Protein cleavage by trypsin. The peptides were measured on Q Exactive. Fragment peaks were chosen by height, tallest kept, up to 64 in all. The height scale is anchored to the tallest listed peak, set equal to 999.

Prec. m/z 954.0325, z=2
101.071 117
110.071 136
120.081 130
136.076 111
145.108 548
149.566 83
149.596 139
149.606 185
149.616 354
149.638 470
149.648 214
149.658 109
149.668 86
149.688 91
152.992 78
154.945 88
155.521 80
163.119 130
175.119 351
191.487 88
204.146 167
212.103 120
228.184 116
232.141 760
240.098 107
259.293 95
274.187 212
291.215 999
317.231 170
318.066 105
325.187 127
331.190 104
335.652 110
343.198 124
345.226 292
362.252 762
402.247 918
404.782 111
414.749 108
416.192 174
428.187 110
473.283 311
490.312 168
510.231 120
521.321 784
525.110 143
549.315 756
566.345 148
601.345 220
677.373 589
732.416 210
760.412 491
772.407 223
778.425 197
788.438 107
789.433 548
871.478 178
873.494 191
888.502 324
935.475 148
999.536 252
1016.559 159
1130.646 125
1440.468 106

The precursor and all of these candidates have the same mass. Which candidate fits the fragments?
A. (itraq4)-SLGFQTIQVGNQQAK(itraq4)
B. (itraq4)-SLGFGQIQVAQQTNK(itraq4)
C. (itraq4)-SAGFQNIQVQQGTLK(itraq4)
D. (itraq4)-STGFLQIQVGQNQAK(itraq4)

Choice A ((itraq4)-SLGFQTIQVGNQQAK(itraq4)). Matched b and y ions per candidate: 13 for A, 5 for B, 2 for C and 9 for D.

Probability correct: 0.99
Annotation: 101.071 [immonium Q], 120.081 [immonium F], 145.108 [intact tag], 204.146 [a1], 232.141 [b1], 274.187 [y1-NH3], 291.215 [y1], 317.231 [a2], 325.187 [internal QTI-H2O], 343.198 [internal QTI], 345.226 [b2], 362.252 [y2], 402.247 [b3], 428.187 [internal GNQQ], 473.283 [y3-NH3], 490.312 [y3], 521.321 [a4], 549.315 [b4], 601.345 [y4-NH3], 677.373 [b5], 732.416 [y5], 760.412 [b6-H2O], 772.407 [y6-NH3], 778.425 [b6], 789.433 [y6], 871.478 [y7-NH3], 873.494 [b7-H2O], 888.502 [y7], 999.536 [y8-NH3], 1016.559 [y8]